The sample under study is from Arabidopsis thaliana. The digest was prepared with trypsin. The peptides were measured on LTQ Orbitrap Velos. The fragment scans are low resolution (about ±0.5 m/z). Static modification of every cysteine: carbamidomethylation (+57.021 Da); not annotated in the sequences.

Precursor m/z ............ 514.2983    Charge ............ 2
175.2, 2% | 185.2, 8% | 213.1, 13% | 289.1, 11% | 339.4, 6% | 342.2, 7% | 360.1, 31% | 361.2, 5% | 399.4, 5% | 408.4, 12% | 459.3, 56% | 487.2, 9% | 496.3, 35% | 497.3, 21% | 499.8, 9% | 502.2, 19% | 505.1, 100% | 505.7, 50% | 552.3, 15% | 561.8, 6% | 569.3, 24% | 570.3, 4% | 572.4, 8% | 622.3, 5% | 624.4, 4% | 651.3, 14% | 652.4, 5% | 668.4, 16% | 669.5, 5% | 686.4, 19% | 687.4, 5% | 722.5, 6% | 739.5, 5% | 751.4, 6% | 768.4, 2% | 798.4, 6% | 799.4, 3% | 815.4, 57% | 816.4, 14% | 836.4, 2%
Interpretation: LVENLVANR
Estimated confidence: secure
Modified residues: none | Calculated monoisotopic mass: 1026.5822 Da | Neutral mass: 1026.582 Da | Order taken from the database: L1-V2
Labelled peaks: [(175.2, "y(1)"), (185.2, "a(2)"), (213.1, "b(2)"), (289.1, "y(2)"), (360.1, "y(3)"), (361.2, "y(3) M+1"), (408.4, "y(7)²⁺"), (459.3, "y(4)"), (505.1, "prec-H2O²⁺"), (552.3, "b(5)-NH3"), (569.3, "b(5)"), (570.3, "b(5) M+1"), (572.4, "y(5)"), (651.3, "b(6)-NH3"), (652.4, "b(6)-NH3 M+1"), (668.4, "b(6)"), (669.5, "b(6) M+1"), (686.4, "y(6)"), (687.4, "y(6) M+1"), (722.5, "b(7)-NH3"), (739.5, "b(7)"), (798.4, "y(7)-NH3"), (799.4, "y(7)-NH3 M+1"), (815.4, "y(7)"), (816.4, "y(7) M+1"), (836.4, "b(8)-NH3")]